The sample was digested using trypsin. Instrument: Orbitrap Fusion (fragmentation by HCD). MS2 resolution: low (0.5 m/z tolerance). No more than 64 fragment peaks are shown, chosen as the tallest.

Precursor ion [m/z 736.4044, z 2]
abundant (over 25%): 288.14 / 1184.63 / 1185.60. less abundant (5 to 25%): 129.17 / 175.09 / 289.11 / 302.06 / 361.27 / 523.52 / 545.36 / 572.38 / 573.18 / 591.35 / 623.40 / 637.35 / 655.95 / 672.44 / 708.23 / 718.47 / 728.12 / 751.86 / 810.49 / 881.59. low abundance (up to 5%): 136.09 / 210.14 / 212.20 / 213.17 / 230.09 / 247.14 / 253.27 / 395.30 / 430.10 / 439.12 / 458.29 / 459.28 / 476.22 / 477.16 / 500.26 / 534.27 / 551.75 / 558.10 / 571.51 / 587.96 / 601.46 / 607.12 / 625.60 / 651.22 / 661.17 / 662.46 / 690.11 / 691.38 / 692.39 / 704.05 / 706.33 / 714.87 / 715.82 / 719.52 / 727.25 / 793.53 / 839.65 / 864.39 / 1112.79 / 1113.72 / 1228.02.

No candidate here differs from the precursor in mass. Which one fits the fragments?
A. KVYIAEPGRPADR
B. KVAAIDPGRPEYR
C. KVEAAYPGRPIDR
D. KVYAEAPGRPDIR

The answer is D.

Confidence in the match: 0.99
Assignments:
  136.09 Y immonium
  175.09 y1
  210.14 b2-18
  288.14 y2
  500.26 y4
  591.35 b5
  662.46 b6
  672.44 y12^2
  728.12 p-17^2
  793.53 y7-17
  810.49 y7
  881.59 y8
  1184.63 b11
  1185.60 b11 13C